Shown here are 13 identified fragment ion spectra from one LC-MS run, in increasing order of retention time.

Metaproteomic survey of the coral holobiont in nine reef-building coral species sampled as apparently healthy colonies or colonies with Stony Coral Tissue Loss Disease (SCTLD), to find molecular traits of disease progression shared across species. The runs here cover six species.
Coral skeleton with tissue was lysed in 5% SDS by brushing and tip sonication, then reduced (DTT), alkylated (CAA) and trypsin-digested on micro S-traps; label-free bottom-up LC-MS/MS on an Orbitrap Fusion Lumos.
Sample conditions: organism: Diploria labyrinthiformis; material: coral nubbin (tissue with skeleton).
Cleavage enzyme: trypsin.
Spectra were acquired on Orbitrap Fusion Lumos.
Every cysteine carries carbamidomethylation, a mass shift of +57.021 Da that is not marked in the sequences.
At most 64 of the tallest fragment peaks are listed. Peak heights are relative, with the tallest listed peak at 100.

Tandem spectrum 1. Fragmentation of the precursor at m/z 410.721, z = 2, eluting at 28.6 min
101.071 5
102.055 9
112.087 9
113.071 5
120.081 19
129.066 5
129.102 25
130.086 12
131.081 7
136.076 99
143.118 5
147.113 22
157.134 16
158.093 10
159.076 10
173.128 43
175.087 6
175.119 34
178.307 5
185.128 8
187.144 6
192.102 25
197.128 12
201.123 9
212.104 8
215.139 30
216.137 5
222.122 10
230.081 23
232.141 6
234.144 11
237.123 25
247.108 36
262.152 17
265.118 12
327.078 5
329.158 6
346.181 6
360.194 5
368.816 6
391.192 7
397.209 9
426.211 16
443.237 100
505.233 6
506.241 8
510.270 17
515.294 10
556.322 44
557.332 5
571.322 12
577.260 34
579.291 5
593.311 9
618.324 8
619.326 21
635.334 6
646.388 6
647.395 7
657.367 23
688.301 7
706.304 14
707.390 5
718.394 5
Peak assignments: 175.119 [y1] | 232.141 [y2] | 346.181 [y3] | 443.237 [y4] | 222.122 [y4++] | 556.322 [y5] | 657.367 [y6] | 265.118 [b2] | 158.093 [y1-NH3] | 329.158 [y3-NH3] | 426.211 [y4-NH3] | 247.108 [b2-H2O] | 360.194 [b3-H2O] | 237.123 [a2] | 187.144 [internal-TL-CO] | 197.128 [internal-TL-H2O] | 212.104 [internal-PN] | 215.139 [internal-TL] | 112.087 [immonium R-NH3] | 136.076 [immonium Y]
Possible sequences:
1) YTLPNGR | very strong
Share of listed intensity explained: 50% | Observed mass: 819.427 Da

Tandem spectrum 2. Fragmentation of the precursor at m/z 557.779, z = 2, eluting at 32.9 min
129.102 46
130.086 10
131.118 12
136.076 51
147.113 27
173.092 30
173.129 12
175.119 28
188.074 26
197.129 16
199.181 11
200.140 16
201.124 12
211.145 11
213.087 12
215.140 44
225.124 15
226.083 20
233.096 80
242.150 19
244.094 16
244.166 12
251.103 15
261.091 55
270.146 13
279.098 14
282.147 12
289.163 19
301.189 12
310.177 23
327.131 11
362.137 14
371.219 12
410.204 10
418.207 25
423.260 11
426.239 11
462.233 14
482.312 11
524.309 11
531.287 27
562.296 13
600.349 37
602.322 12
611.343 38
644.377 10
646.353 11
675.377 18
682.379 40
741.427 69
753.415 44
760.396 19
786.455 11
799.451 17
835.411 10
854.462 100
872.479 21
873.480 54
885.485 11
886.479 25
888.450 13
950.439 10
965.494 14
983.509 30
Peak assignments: 147.113 [y1] | 310.177 [y2] | 423.260 [y3] | 524.309 [y4] | 611.343 [y5] | 682.379 [y6] | 753.415 [y7] | 854.462 [y8] | 983.509 [y9] | 261.091 [b2] | 362.137 [b3] | 129.102 [y1-H2O] | 130.086 [y1-NH3] | 965.494 [y9-H2O] | 950.439 [b9-H2O] | 233.096 [a2] | 136.076 [immonium Y]
Possible sequences:
1) METAASTLYK | very strong
Share of listed intensity explained: 41% | Observed mass: 1113.543 Da

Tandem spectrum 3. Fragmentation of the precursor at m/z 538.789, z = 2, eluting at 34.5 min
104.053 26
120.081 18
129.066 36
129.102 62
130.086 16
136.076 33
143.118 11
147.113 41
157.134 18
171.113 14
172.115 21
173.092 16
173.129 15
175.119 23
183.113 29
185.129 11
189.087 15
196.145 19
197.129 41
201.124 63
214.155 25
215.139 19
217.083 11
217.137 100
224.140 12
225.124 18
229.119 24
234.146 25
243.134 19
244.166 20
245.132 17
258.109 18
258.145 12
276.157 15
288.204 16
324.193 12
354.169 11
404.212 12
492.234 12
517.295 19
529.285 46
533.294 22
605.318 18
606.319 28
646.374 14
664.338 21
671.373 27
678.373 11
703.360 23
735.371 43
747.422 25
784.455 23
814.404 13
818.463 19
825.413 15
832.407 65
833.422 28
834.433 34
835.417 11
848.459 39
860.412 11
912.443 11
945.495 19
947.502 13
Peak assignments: 147.113 [y1] | 276.157 [y2] | 404.212 [y3] | 517.295 [y4] | 664.338 [y5] | 735.371 [y6] | 848.459 [y7] | 229.119 [b2] | 129.102 [y1-H2O] | 130.086 [y1-NH3] | 258.145 [y2-H2O] | 671.373 [y6-CH4SO] | 784.455 [y7-CH4SO] | 324.193 [b3-H2O] | 912.443 [b8-H2O] | 201.124 [a2] | 104.053 [immonium M]
Possible sequences:
1) EVLAM[+15.9949]IQEK | very strong
Share of listed intensity explained: 31% | Observed mass: 1075.563 Da

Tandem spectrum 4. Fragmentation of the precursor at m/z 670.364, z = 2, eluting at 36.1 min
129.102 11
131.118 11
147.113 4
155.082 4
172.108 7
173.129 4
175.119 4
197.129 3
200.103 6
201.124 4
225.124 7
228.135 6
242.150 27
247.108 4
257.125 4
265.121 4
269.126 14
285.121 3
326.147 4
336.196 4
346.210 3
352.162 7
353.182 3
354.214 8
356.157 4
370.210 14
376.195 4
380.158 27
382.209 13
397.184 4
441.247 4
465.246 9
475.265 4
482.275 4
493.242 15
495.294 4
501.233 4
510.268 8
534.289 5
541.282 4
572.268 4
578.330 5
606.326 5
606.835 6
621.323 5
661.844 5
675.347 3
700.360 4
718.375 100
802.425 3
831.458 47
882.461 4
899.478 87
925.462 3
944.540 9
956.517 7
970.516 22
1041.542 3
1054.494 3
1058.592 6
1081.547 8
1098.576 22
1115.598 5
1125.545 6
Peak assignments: 175.119 [y1] | 376.195 [y3] | 475.265 [y4] | 336.196 [y6++] | 802.425 [y7] | 899.478 [y8] | 970.516 [y9] | 1098.576 [y10] | 242.150 [b2] | 370.210 [b3] | 441.247 [b4] | 882.461 [y8-NH3] | 1081.547 [y10-NH3] | 541.282 [y10-NH3++] | 225.124 [b2-NH3] | 353.182 [b3-NH3] | 661.844 [p-NH3++]
Possible sequences:
1) LQQAPMPVVSNR | very strong
Share of listed intensity explained: 34% | Observed mass: 1338.713 Da

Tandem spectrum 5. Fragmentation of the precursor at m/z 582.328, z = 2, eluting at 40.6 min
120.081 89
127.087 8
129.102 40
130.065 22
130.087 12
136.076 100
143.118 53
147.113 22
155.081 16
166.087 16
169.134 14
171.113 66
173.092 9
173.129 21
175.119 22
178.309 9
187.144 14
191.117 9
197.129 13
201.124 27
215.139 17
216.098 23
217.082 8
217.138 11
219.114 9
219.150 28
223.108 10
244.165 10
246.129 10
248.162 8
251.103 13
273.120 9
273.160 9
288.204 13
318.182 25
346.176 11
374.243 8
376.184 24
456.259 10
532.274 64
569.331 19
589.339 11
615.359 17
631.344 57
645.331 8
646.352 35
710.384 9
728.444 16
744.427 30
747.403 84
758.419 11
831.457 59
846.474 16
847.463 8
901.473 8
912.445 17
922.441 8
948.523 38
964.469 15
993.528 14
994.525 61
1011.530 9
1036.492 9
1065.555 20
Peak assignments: 147.113 [y1] | 374.243 [y4] | 589.339 [y7] | 646.352 [y8] | 747.403 [y9] | 846.474 [y10] | 993.528 [y11] | 171.113 [b2] | 318.182 [b3] | 129.102 [y1-H2O] | 130.087 [y1-NH3] | 143.118 [a2] | 216.098 [internal-TGG] | 273.120 [internal-TGGG] | 120.081 [immonium F]
Possible sequences:
1) VAFVTGGGTGIGK | very strong
Share of listed intensity explained: 34% | Observed mass: 1162.641 Da

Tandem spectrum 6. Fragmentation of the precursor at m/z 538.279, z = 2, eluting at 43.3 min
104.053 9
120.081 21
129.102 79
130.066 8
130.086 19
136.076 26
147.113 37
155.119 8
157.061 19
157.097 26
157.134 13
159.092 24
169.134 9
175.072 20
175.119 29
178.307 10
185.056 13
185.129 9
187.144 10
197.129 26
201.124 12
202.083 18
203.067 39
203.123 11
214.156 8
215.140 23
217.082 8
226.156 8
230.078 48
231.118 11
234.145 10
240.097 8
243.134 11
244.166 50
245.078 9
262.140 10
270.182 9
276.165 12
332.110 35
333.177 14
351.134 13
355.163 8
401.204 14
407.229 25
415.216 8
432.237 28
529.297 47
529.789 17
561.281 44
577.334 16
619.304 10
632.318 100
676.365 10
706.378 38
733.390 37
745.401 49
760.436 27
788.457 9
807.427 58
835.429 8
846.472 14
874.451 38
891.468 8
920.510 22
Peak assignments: 147.113 [y1] | 262.140 [y2] | 333.177 [y3] | 529.297 [y5] | 676.365 [y6] | 733.390 [y7] | 846.472 [y8] | 230.078 [b2] | 129.102 [y1-H2O] | 130.086 [y1-NH3] | 415.216 [y4-NH3] | 202.083 [a2] | 120.081 [immonium F]
Possible sequences:
1) DNLGFPVADK | very strong
Share of listed intensity explained: 26% | Observed mass: 1074.543 Da
Probable second peptide in the scan: SDELAEAWR/2 at m/z 538.76, with 175.119 [y1] | 203.067 [b2] | 332.110 [b3] | 432.237 [y3] | 561.281 [y4] | 632.318 [y5] | 745.401 [y6]

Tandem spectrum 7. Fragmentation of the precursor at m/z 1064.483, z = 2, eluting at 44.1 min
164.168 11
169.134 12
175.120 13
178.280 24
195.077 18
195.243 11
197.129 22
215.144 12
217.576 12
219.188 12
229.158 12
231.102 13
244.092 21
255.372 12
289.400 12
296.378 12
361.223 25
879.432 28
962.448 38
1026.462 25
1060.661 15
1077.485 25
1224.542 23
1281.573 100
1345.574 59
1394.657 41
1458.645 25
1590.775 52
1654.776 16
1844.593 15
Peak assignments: 175.120 [y1] | 361.223 [y3] | 879.432 [y9] | 1026.462 [y10] | 1345.574 [y13] | 1458.645 [y14] | 1654.776 [y16] | 231.102 [b2] | 1077.485 [y11-CH4SO] | 1281.573 [y13-CH4SO] | 1394.657 [y14-CH4SO]
Possible sequences:
1) ETDQPVIGFDM[+15.9949]GGTSTDVSR | strong
Share of listed intensity explained: 52% | Observed mass: 2126.951 Da

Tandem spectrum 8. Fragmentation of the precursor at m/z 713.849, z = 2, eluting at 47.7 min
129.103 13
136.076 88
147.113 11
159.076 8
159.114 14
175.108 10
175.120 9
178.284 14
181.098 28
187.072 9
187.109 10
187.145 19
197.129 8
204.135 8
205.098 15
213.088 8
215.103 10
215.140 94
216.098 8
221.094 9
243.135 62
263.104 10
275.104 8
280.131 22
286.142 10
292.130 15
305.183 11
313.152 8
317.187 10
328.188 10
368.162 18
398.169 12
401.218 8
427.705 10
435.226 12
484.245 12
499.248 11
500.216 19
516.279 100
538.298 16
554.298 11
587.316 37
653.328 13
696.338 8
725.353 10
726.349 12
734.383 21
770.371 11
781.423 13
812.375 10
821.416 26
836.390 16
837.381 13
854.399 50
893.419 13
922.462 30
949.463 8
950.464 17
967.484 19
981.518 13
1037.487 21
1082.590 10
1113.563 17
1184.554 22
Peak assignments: 147.113 [y1] | 204.135 [y2] | 305.183 [y3] | 516.279 [y5] | 587.316 [y6] | 734.383 [y7] | 821.416 [y8] | 922.462 [y9] | 1037.487 [y10] | 1184.554 [y11] | 243.135 [b2] | 129.103 [y1-H2O] | 187.109 [y2-NH3] | 401.218 [y4-H2O] | 499.248 [y5-NH3] | 893.419 [b8-H2O] | 215.140 [a2] | 159.076 [internal-TG] | 216.098 [internal-NT] | 263.104 [internal-FD] | 313.152 [internal-PNT]
Possible sequences:
1) LEFDTSFAPNTGK | very strong
Share of listed intensity explained: 44% | Observed mass: 1425.683 Da

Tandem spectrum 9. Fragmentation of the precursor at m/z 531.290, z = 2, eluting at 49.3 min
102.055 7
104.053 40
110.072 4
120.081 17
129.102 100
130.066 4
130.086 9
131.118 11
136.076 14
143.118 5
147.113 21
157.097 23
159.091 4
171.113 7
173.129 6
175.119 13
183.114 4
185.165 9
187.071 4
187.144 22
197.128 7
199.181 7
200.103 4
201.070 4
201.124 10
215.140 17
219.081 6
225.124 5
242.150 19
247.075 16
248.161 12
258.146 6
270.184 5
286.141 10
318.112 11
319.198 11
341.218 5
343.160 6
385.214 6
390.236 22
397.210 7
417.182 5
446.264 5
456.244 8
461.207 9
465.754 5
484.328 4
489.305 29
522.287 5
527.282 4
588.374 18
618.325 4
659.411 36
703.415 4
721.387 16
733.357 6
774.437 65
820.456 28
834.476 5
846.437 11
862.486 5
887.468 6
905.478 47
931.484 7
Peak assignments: 147.113 [y1] | 248.161 [y2] | 319.198 [y3] | 390.236 [y4] | 489.305 [y5] | 588.374 [y6] | 659.411 [y7] | 774.437 [y8] | 905.478 [y9] | 157.097 [b2] | 130.086 [y1-NH3] | 887.468 [y9-H2O] | 129.102 [a2] | 522.287 [p-H2O++] | 143.118 [internal-AV-CO] | 171.113 [internal-AV] | 187.071 [internal-DA] | 219.081 [internal-MD-CO] | 242.150 [internal-VAA] | 247.075 [internal-MD] | 270.184 [internal-AVV] | 286.141 [internal-DAV] | 318.112 [internal-MDA] | 341.218 [internal-AVVA] | 417.182 [internal-VMDA] | 104.053 [immonium M]
Possible sequences:
1) GVMDAVVAATK | very strong
Share of listed intensity explained: 63% | Observed mass: 1060.565 Da

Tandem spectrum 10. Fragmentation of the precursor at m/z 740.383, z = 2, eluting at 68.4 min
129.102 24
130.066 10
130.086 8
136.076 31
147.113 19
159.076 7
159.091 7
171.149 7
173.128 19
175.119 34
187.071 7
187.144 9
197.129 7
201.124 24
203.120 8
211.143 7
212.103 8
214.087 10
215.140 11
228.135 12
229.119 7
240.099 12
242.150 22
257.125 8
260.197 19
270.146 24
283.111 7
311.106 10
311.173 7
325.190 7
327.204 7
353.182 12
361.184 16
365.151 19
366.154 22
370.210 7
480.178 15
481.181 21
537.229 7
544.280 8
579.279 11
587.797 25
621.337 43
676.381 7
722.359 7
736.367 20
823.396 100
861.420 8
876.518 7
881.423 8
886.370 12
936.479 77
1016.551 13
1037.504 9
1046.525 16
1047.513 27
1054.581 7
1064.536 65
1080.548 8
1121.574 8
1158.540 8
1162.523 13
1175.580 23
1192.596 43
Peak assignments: 175.119 [y1] | 361.184 [y3] | 621.337 [y5] | 736.367 [y6] | 823.396 [y7] | 936.479 [y8] | 1064.536 [y9] | 1192.596 [y10] | 1046.525 [y9-H2O] | 1047.513 [y9-NH3] | 1175.580 [y10-NH3] | 587.797 [y10-H2O++] | 270.146 [b3-H2O] | 159.076 [internal-GE-CO] | 173.128 [internal-SI-CO] | 187.071 [internal-GE] | 201.124 [internal-SI] | 242.150 [internal-IQ] | 257.125 [internal-QQ] | 370.210 [internal-IQQ]
Possible sequences:
1) SSIQQLSDFLGER | very strong
Share of listed intensity explained: 56% | Observed mass: 1478.751 Da

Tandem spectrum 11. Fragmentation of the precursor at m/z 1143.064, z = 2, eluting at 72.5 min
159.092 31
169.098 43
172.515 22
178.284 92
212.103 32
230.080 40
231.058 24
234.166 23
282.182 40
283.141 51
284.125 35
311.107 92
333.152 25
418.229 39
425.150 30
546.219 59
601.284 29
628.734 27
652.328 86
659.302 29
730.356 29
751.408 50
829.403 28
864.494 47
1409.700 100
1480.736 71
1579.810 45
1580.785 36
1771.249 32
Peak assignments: 418.229 [y4] | 652.328 [y6] | 751.408 [y7] | 864.494 [y8] | 1409.700 [y13] | 1480.736 [y14] | 1579.810 [y15] | 311.107 [b2] | 425.150 [b3] | 169.098 [internal-PA] | 212.103 [internal-NP] | 282.182 [internal-PAI] | 283.141 [internal-NPA] | 284.125 [internal-APD] | 546.219 [internal-PDAFD] | 659.302 [internal-PDAFDI]
Possible sequences:
1) YM[+15.9949]NPAIVAPDAFDIVSFGVDK | strong
Share of listed intensity explained: 66% | Observed mass: 2284.113 Da

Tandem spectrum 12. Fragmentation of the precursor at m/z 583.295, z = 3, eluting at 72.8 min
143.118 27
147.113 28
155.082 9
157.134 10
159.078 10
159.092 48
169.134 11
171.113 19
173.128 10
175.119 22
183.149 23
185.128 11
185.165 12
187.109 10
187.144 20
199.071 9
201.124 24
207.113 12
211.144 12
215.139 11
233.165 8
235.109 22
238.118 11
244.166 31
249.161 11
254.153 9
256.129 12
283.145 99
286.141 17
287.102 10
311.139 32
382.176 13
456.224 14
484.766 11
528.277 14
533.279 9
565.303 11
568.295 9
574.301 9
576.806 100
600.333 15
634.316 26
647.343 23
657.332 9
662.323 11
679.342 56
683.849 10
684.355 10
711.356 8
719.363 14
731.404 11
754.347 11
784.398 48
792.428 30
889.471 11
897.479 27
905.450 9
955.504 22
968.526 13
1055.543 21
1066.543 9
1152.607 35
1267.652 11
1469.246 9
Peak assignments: 175.119 [y1] | 647.343 [y5] | 784.398 [y6] | 897.479 [y7] | 968.526 [y8] | 484.766 [y8++] | 1055.543 [y9] | 528.277 [y9++] | 1152.607 [y10] | 576.806 [y10++] | 1267.652 [y11] | 634.316 [y11++] | 683.849 [y12++] | 719.363 [y13++] | 311.139 [b2] | 382.176 [b3] | 568.295 [y10-NH3++] | 283.145 [a2] | 143.118 [internal-AV-CO] | 157.134 [internal-AL-CO] | 159.078 [internal-SA] | 171.113 [internal-AV] | 185.128 [internal-AL] | 187.144 [internal-IT-CO] | 207.113 [internal-YA-CO] | 215.139 [internal-IT] | 235.109 [internal-YA] | 238.118 [internal-PSA-H2O] | 256.129 [internal-PSA] | 286.141 [internal-AVD] | 684.355 [y12++ isotope]
Possible sequences:
1) FYAVDPSALHEEITR | very strong
Share of listed intensity explained: 58% | Observed mass: 1746.863 Da

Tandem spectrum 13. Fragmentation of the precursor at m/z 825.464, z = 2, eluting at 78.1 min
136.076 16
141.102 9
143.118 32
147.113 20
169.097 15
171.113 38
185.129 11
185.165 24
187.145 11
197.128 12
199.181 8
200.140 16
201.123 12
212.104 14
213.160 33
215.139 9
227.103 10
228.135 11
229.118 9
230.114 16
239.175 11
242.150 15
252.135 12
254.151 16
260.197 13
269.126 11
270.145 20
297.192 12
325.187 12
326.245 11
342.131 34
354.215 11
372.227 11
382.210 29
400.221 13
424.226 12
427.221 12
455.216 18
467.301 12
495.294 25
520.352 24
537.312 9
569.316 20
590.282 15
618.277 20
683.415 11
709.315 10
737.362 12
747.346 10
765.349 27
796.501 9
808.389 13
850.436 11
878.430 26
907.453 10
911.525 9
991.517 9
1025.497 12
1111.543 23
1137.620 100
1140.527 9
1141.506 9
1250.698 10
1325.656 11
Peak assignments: 147.113 [y1] | 260.197 [y2] | 520.352 [y4] | 683.415 [y5] | 796.501 [y6] | 911.525 [y7] | 1137.620 [y9] | 569.316 [y9++] | 1250.698 [y10] | 171.113 [b2] | 242.150 [b3] | 400.221 [b5] | 382.210 [b5-H2O] | 495.294 [b6-H2O] | 143.118 [a2] | 372.227 [a5] | 212.104 [internal-AGT-H2O] | 230.114 [internal-AGT] | 342.131 [internal-PED] | 424.226 [internal-LYF] | 455.216 [internal-LPED] | 537.312 [internal-LYFL] | 618.277 [internal-PEDLY] | 765.349 [internal-PEDLYF] | 136.076 [immonium Y]
Possible sequences:
1) GLAGTLPEDLYFLIK | very strong
Share of listed intensity explained: 52% | Observed mass: 1648.913 Da